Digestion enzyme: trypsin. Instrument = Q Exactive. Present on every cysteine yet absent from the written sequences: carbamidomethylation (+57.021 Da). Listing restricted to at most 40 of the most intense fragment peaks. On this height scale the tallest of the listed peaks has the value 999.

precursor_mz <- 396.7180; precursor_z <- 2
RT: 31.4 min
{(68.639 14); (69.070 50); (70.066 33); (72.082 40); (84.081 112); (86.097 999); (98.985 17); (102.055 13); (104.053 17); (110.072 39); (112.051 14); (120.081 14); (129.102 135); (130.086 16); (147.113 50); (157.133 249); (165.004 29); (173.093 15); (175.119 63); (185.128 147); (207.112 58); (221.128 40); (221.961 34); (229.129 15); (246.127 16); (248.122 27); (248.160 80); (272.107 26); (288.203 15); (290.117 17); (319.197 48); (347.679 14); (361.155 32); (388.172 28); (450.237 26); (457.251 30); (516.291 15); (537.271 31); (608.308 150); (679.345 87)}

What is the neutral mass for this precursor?
791.421 Da; that is (m/z − 1.00728) times 2.

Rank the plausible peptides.
IAASMATK
Reliability: confident, 99%
Other possibilities: none

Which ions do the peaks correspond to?
- 147.11: y1
- 248.16: y2
- 319.20: y3
- 450.24: y4
- 537.27: y5
- 608.31: y6
- 679.35: y7
- 185.13: b2
- 129.10: y1-H2O
- 130.09: y1-NH3
- 157.13: a2
- 173.09: int(AT)
- 272.11: int(ASM-H2O)
- 290.12: int(ASM)
- 361.16: int(AASM)
- 84.08: imm(K-NH3)
- 86.10: imm(L/I)
- 104.05: imm(M)

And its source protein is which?
Elongation factor G 1 (fusA, Q9HWD2), residues 598 to 605 (shared; other genes: 1).

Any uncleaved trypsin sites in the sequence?
Zero.

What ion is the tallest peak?
Ion: imm(L/I). m/z: 86.097. Corresponds to the immonium ion of leucine or isoleucine.